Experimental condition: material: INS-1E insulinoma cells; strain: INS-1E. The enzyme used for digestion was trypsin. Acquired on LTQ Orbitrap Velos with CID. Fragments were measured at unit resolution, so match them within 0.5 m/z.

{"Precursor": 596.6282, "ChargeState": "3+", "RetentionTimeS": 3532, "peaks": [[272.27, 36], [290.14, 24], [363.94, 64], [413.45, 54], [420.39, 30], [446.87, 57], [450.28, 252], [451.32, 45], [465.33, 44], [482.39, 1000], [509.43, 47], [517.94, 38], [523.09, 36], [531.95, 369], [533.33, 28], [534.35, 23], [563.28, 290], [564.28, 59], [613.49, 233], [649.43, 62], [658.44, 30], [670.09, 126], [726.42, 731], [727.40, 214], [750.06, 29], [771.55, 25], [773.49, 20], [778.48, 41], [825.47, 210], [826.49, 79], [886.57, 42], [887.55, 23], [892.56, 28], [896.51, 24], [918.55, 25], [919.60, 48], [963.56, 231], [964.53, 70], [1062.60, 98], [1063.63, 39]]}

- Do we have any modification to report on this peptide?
  Yes. What should be reported: an iTRAQ 8-plex tag on the N-terminus, carbamidomethylation on C1 and carbamidomethylation on C10.

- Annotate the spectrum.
  290.14 → y2 +DR
450.28 → y3 +C(+57.02)
563.28 → y4 +L
726.42 → y5 +Y
825.47 → y6 +V
413.45 → y6(2+)
896.51 → y7 +A
465.33 → b1 +(+304.21)-C(+57.02)
649.43 → b3 +LA
778.48 → b4 +E
892.56 → b5 +N
963.56 → b6 +A
482.39 → b6(2+)
1062.60 → b7 +V
531.95 → b7(2+)
613.49 → b8(2+) +Y
670.09 → b9(2+) +L
750.06 → b10(2+) +C(+57.02)
272.27 → y2-18
451.32 → y3+i
564.28 → y4+i
727.40 → y5+i
826.49 → y6+i
964.53 → b6+i
1063.63 → b7+i

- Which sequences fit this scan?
  (+304.21)-C(+57.02)LAENAVYLC(+57.02)DR [0.99]

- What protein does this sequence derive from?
  ubiquitinyl hydrolase 1 (Usp9x, A0A0G2K2C7, Rattus norvegicus), residues 688 to 699.

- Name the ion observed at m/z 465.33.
  m/z 465.33 is identified as b1, representing the first residue (C), charge 1+.

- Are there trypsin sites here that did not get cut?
  None present.